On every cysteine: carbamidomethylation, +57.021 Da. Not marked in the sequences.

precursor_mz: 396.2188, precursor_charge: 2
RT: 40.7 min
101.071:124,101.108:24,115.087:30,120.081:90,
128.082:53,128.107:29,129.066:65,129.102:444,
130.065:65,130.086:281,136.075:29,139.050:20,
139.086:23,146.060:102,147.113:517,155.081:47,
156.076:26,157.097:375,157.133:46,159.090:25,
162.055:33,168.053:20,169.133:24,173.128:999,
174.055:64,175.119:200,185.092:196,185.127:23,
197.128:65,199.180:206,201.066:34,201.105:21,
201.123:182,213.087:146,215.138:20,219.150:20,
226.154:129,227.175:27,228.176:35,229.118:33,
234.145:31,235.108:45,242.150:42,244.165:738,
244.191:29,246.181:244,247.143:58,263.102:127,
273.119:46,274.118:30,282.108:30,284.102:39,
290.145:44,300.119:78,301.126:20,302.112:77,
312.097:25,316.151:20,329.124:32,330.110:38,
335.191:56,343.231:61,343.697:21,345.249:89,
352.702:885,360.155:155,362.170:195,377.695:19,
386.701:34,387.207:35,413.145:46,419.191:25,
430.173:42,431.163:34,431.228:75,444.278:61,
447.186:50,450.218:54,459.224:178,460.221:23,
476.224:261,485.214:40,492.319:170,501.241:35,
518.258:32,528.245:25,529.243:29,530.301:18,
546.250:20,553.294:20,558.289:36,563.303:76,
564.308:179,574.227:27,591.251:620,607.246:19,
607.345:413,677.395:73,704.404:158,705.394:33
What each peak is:
147.113  y1+
246.181  y2+
345.249  y3+
492.319  y4+
607.345  y5+
704.404  y6+
352.702  y6++
185.092  b2+
300.119  b3+
447.186  b4+
546.250  b5+
129.102  y1-H2O+
130.086  y1-NH3+
343.697  y6-H2O++
282.108  b3-H2O+
528.245  b5-H2O+
157.097  a2+
419.191  a4+
518.258  a5+
360.155  internal-PDF
362.170  internal-DFV
459.224  internal-PDFV
558.289  internal-PDFVV
101.108  imm(K)
120.081  imm(F)
First choice: SPDFVVK (0.99)
Modifications: none; Theoretical neutral mass: 790.4225 Da; Precursor mass error: +0.7 ppm; Intensity explained: 43%; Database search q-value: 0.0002; Measured neutral mass: 790.423 Da

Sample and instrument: In terms of species, the sample is from Marchantia polymorpha. Recorded for this sample: run type: fraction series; material: thallus with rhizoids; pooled conditions: Tak-1, Tak-2, Mpfer-1, Mpmri-1; extract: strong cation exchange fractionation; fraction: SCX fraction 6. The proteins had been digested by trypsin. Tandem mass spectra were obtained on Q Exactive Plus by means of HCD fragmentation.